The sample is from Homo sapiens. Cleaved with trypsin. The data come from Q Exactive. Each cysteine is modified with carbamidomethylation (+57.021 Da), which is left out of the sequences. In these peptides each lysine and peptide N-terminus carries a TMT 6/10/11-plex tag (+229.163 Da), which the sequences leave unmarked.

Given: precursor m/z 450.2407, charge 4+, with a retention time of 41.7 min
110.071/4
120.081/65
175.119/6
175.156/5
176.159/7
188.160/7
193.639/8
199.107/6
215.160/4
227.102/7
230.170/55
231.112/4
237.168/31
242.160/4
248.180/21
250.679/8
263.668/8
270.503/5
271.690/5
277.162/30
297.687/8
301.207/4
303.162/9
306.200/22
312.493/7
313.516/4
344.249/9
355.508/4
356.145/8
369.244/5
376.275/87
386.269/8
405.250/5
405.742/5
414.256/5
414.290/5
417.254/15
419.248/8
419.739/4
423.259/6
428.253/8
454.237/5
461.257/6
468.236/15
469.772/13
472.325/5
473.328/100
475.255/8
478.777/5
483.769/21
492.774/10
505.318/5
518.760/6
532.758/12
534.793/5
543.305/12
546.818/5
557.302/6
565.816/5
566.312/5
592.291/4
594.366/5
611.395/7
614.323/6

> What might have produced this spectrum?
1. RRS(+79.97)PEEFNPK | near certain

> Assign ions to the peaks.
{"376.275": "y1", "473.328": "y2", "237.168": "y2²⁺", "386.269": "b1", "193.639": "b1²⁺", "271.690": "b2²⁺", "468.236": "b5²⁺", "312.493": "b5³⁺", "532.758": "b6²⁺", "355.508": "b6³⁺", "611.395": "b3-H3PO4", "306.200": "b3-H3PO4²⁺", "419.248": "b5-H3PO4²⁺", "483.769": "b6-H3PO4²⁺", "557.302": "b7-H3PO4²⁺", "614.323": "b8-H3PO4²⁺", "199.107": "int PE-CO", "227.102": "int PE", "356.145": "int PEE", "120.081": "F immonium", "230.170": "intact tag"}

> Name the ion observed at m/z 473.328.
The peak at m/z 473.328 is the ion y2, which here means the last 2 residues (PK), charge 1+.